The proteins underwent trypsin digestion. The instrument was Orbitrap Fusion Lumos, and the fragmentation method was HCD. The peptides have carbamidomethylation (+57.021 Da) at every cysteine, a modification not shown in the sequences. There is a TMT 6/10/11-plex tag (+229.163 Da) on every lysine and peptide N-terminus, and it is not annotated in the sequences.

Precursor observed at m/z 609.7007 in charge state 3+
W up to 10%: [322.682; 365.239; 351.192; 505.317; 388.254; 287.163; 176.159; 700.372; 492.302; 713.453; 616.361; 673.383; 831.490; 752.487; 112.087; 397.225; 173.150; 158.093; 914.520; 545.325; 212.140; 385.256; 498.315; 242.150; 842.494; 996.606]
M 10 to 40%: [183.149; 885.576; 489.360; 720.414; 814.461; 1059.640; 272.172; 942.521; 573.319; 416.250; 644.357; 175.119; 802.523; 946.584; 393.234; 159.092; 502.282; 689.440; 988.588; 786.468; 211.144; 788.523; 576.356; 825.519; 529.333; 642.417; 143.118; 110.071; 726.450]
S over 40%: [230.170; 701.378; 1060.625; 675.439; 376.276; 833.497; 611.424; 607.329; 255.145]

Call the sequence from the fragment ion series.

Given a precursor m/z of 609.7007 and a charge of 3+, the neutral mass equals 1826.080 Da.

Starting from water plus a proton (19.018), the y series reads from the C-terminus:
y1 376.276: +357.258 = K(+229.16)
y2 489.360: +113.084 = L/I
y3 675.439: +186.079 = W
y4 788.523: +113.084 = L/I
y5 885.576: +97.053 = P
Last y ion to whole peptide (MH+): 941.51 = a gap, left open

Here is the b series, read from the N-terminus and starting from a proton (1.007):
b? 502.282: +501.275 = a gap, left open
b? 573.319: +71.037 = A
b? 644.357: +71.038 = A
b? 701.378: +57.021 = G
b? 814.461: +113.083 = L/I
b? 942.521: +128.060 = Q

Partial sequence: (501.275 Da)AAGLQPLWLK. Any L could be I.

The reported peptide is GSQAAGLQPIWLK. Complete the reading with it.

[+229.1629]-GSQ accounts for the 501.275 gap (calc. 501.275).
Its calculated mass is 1826.082 Da, and the precursor gives 1826.080.

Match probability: 99%
Ions assigned:
| m/z | ion |
|---|---|
| 376.276 | y1 |
| 489.360 | y2 |
| 675.439 | y3 |
| 788.523 | y4 |
| 885.576 | y5 |
| 502.282 | b3 |
| 573.319 | b4 |
| 644.357 | b5 |
| 701.378 | b6 |
| 814.461 | b7 |
| 942.521 | b8 |
| 996.606 | y6-NH3 |
| 545.325 | a4 |
| 616.361 | a5 |
| 673.383 | a6 |
| 786.468 | a7 |
| 914.520 | a8 |
| 242.150 | internal-AGL |
| 397.225 | internal-PIW |
| 159.092 | imm(W) |
| 230.170 | cleaved tag |